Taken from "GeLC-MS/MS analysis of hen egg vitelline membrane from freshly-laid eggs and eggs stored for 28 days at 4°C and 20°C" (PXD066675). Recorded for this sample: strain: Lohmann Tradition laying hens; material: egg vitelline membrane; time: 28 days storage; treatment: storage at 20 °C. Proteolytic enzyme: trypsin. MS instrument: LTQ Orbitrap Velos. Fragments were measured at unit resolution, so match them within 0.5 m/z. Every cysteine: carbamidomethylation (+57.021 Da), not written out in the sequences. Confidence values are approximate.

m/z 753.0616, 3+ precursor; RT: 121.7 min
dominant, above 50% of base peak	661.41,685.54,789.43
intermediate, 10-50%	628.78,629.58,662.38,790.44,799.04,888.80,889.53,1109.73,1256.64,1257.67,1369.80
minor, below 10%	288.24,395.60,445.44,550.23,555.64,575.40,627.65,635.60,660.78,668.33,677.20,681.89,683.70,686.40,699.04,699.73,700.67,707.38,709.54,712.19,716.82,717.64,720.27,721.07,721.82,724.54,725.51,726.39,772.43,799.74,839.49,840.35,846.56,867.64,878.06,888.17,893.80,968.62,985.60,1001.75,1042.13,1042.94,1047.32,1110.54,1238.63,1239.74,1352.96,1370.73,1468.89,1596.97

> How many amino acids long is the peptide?
The peptide is 19 residues long.

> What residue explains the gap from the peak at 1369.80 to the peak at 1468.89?
Gap of 99.09 observed, consistent with residue mass 99.07 for valine (V).

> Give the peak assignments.
685.54 b(12)++, 661.41 y(5), 789.43 y(6), 628.78 b(11)++, 799.04 b(14)++, 662.38 y(5) iso1, 1256.64 b(11), 790.44 y(6) iso1, 1257.67 b(11) iso1, 888.80 y(7), 1109.73 b(10), 1369.80 b(12), 1042.13 b(18)++, 1370.73 b(12) iso1, 772.43 y(6)-NH3, 1001.75 y(8), 1110.54 b(10) iso1, 288.24 y(2), 1468.89 b(13), 555.64 b(10)++, 893.80 y(14)++, 1238.63 b(11)-H2O, 1596.97 b(14)

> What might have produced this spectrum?
1) ITGTVNNDFFFLVQPFEIR, 0.99

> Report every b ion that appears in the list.
b10, b11, b12, b13, b14 and b18.

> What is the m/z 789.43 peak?
Identity of m/z 789.43: y(6) - the last 6 residues (QPFEIR), charge 1+.